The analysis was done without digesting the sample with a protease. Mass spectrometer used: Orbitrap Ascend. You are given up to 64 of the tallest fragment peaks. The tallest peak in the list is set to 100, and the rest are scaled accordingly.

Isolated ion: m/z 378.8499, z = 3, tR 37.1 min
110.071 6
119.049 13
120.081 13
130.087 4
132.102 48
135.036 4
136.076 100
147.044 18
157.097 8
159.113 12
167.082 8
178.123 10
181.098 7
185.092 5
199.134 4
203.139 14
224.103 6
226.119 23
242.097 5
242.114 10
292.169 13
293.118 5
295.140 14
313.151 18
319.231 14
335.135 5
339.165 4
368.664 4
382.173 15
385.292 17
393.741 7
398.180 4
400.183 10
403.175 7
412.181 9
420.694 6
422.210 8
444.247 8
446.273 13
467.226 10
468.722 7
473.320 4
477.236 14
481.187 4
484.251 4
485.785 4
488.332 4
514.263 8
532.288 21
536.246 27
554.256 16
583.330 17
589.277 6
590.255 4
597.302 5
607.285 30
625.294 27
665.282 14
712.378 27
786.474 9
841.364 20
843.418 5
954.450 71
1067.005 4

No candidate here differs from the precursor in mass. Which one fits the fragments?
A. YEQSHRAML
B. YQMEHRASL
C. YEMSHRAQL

Result: B, YQMEHRASL. Match counts for b and y ions: 2 for A, 7 for B and 2 for C.

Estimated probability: 99%
Interpreted peaks:
  132.102 y_1
  446.273 y_4
  583.330 y_5
  292.169 y_5(2+)
  712.378 y_6
  843.418 y_7
  422.210 y_7(2+)
  954.450 y_8-NH3
  477.236 y_8-H2O(2+)
  110.071 imm H
  136.076 imm Y